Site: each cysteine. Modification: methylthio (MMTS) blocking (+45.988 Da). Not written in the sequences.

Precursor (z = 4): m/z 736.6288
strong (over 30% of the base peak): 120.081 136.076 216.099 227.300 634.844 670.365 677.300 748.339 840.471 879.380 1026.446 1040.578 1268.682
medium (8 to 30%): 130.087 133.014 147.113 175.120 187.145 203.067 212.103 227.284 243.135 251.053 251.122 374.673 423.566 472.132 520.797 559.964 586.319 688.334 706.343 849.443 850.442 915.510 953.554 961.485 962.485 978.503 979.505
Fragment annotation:
  175.120 y1 +R
  670.365 y6
  840.471 y8 +GL
  953.554 y9 +L
  1040.578 y10 +S
  520.797 y10(2+)
  586.319 y11(2+) +M
  1268.682 y12 +P
  634.844 y12(2+)
  423.566 y12(3+)
  216.099 b2 +SQ
  706.343 b6
  688.334 b6-H2O
  243.135 int EL
  120.081 immonium F
Proposed peptide: SQFTELISGLGDQDLAPMSLGLSHSLAR 90%
Formula: C127H207N35O43S | Monoisotopic mass: 2942.4808 Da | Mass error: +1.8 ppm | Backbone bonds with an ion: 9 of 27 | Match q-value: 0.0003 | Protein: Probable nucleolar protein 5-2 (NOP5-2, Q9MAB3) | Position in protein: 120-147 | Neutral mass: 2942.486 Da | Order not fixed by the main ion series: S1-Q2, F3-L6, I7-A16, G21-L22, S23-A27

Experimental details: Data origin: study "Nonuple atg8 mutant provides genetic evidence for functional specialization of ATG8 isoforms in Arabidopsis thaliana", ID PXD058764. The material is from Arabidopsis thaliana. Experimental condition: strain: Col-0; material: seedlings, 7-day-old; extract: streptavidin pull-down of biotinylated proteins, on-bead trypsin digest. Proteins were digested with trypsin. Fragmentation: HCD; instrument: Orbitrap Exploris 480.